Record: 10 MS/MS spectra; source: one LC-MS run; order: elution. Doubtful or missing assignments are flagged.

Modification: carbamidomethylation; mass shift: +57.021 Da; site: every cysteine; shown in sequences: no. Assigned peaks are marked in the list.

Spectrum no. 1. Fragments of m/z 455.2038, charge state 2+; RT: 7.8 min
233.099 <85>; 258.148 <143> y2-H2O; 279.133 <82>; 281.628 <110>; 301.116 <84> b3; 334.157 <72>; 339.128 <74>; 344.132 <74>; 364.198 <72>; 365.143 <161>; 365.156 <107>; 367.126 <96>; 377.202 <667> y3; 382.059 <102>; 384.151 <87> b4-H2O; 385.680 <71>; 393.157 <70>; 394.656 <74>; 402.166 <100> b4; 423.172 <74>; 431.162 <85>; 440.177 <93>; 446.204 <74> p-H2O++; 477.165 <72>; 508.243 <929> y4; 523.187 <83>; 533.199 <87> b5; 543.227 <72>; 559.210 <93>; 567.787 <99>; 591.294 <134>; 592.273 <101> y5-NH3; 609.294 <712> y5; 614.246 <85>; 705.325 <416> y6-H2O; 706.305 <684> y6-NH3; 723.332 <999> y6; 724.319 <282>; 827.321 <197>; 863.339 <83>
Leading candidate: GENTMTEK
Assignment confidence: confident, 98%
Protein: Small ribosomal subunit protein uS7 (rpsG, B8H415)
Position in protein: 113-120
Observed mass: 908.393 Da

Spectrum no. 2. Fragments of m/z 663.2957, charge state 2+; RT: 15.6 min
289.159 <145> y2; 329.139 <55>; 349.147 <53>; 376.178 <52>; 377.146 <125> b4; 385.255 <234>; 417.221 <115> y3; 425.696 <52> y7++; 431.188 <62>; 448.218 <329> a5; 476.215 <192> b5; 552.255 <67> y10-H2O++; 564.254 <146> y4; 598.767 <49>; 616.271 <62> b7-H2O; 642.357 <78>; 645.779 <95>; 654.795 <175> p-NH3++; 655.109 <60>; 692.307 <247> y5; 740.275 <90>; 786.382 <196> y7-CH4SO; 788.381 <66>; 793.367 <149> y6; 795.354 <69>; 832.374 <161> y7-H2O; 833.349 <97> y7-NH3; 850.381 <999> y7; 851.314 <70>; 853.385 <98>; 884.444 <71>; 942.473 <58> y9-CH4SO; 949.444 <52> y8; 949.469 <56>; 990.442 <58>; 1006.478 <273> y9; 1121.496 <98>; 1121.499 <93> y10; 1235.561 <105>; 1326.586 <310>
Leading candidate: GFDGVGTQM[+15.9949]QNR
Assignment confidence: confident, 99%
Protein: N-acetyl-glucosamine/N-acetyl-chitin oligosaccharide outer membrane transporter nagA (nagA, A0A0H3C6W8)
Position in protein: 517-528
Observed mass: 1324.577 Da

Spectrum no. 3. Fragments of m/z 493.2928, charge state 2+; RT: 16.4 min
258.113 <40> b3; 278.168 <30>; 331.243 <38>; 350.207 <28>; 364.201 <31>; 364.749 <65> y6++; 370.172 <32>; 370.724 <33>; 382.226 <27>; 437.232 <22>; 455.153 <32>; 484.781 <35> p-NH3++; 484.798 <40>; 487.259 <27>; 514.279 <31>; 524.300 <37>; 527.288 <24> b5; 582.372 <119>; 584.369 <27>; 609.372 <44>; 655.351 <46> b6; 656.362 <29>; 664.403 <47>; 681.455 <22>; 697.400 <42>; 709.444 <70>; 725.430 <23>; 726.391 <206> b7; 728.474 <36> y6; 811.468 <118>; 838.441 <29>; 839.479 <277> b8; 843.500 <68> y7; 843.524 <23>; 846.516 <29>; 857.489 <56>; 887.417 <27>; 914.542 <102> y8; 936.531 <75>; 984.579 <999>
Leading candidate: AADIRQALK
Assignment confidence: fairly confident, 95%
Protein: Imidazolonepropionase related amidohydrolase (CCNA_02051, A0A0H3C8U8)
Position in protein: 269-277
Observed mass: 984.571 Da

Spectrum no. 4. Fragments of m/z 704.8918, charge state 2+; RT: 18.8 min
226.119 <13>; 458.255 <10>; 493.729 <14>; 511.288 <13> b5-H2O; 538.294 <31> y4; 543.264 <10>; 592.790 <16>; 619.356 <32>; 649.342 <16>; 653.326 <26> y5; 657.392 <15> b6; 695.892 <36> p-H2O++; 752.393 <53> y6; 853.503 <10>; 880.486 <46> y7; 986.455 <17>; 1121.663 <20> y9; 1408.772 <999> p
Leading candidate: ATDKLKVDVTYR
Assignment confidence: fairly confident, 90%
Protein: Outer membrane protein (CCNA_03609, A0A0H3CCM9)
Position in protein: 205-216
Observed mass: 1407.769 Da

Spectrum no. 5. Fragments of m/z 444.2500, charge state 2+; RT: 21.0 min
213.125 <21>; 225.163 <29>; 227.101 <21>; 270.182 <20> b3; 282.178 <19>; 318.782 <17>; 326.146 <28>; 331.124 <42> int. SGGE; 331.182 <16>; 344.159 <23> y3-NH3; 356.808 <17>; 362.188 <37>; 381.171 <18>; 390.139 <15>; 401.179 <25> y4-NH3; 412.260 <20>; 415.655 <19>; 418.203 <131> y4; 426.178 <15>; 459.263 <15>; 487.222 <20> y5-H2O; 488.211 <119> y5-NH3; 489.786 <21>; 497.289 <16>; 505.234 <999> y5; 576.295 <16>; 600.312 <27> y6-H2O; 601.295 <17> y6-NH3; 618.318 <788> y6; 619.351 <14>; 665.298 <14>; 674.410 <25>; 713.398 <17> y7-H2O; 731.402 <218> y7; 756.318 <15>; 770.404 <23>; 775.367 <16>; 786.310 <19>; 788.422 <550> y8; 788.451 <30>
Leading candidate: VGLLSGGER
Assignment confidence: confident, 99%
Protein: Energy-dependent translational throttle protein EttA (ettA, A0A0H3CA59)
Position in protein: 442-450
Observed mass: 886.485 Da

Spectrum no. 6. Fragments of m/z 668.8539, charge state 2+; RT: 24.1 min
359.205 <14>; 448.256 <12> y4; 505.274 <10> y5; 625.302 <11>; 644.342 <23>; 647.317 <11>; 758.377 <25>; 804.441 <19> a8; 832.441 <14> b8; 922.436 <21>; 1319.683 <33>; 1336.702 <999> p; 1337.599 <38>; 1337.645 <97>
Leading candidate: RVGLSSTMGPGFK
Assignment confidence: tentative, 60%
Observed mass: 1335.693 Da

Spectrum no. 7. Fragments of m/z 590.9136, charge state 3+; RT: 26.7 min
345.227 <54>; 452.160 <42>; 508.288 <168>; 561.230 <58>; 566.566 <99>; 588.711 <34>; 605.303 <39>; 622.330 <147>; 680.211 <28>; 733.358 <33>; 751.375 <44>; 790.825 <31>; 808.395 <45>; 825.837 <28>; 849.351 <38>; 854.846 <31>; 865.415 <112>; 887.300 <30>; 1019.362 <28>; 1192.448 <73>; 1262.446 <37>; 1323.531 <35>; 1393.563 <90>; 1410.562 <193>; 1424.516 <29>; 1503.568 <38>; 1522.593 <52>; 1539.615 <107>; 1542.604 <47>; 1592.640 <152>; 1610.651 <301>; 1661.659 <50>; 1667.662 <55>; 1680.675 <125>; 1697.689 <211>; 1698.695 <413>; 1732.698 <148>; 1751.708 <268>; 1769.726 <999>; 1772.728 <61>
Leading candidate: no reliable match
Observed mass: 1769.719 Da

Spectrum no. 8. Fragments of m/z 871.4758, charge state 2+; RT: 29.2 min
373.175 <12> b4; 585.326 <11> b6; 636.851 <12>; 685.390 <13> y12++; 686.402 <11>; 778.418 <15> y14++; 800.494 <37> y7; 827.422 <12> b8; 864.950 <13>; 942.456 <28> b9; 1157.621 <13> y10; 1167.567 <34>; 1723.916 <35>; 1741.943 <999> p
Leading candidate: SVADVLQNDPTVRVTK
Assignment confidence: fairly confident, 90%
Protein: TonB-dependent receptor (CCNA_03023, A0A0H3CAJ6)
Position in protein: 89-104
Observed mass: 1740.937 Da

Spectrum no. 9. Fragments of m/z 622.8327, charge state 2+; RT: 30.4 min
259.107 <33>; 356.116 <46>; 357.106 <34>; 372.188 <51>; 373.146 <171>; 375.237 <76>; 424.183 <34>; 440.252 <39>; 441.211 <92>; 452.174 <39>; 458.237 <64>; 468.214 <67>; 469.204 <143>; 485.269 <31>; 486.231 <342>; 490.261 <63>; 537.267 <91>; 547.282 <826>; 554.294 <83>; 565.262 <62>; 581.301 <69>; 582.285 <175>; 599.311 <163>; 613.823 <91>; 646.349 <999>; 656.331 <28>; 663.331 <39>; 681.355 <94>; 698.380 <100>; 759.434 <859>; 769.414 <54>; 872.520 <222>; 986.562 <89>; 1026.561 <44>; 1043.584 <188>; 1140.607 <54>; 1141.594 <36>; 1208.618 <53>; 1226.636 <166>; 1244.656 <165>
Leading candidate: no confident match
Observed mass: 1243.651 Da

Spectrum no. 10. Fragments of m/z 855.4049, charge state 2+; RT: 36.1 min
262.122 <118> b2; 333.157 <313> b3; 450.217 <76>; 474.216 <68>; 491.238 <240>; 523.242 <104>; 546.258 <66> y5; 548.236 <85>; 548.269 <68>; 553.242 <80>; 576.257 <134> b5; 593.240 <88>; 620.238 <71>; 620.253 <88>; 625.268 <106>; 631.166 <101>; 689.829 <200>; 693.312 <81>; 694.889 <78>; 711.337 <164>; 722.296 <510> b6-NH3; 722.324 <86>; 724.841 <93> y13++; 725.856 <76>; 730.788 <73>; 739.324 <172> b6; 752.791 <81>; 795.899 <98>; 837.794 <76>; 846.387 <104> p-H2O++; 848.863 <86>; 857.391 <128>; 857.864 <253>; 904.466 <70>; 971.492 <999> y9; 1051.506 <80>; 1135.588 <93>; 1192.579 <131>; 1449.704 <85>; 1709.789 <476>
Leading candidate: FNAWGYPTINAANDR
Assignment confidence: fairly confident, 90%
Protein: TonB-dependent maltose outer membrane transporter malA (malA, A0A0H3C8W8)
Position in protein: 239-253
Observed mass: 1708.795 Da

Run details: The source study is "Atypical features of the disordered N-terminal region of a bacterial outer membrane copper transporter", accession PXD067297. The sample material stems from Caulobacter vibrioides NA1000. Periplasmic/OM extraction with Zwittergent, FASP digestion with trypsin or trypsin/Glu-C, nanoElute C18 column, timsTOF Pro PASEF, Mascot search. Recorded for this sample: strain: NA1000; medium: PYE. Protein digestion was performed with trypsin. Mass spectrometer: timsTOF Pro.